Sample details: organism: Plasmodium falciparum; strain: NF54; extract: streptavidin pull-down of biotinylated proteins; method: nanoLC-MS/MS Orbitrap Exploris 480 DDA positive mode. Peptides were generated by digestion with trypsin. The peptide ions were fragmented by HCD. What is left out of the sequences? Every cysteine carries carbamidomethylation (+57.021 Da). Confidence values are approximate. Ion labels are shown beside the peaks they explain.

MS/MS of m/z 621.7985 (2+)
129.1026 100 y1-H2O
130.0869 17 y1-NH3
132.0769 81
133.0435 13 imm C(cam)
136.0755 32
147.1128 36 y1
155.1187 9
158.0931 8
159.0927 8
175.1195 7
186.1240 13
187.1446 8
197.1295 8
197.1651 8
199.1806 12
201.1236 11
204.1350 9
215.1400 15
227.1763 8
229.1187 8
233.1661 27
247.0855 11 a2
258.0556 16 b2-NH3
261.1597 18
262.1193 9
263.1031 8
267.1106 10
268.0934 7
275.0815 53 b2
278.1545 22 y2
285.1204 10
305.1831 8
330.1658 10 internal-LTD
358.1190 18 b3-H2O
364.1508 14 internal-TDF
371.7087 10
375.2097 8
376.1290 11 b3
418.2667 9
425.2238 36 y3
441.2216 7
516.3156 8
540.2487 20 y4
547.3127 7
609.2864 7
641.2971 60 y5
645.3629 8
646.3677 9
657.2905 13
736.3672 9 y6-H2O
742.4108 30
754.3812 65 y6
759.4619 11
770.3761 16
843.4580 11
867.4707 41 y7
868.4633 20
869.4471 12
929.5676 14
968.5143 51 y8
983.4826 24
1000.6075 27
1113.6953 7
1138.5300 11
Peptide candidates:
1. NCTLLTDFMK - 0.99
Calculated mass: 1241.5784 Da
Precursor mass error: +3.2 ppm
Matched intensity: 50%
Bonds covered: 8 of 9
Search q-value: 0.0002
Precursor neutral mass: 1241.582 Da
Residues the ladder does not order: N1-C2
Probable co-eluting peptide: KLAGILVELTGK/2 at m/z 621.40, with y2 204.14, y3 305.18, y4 418.27, y5 547.31, y7 759.46, y9 929.57, y10 1000.61, y11 1113.70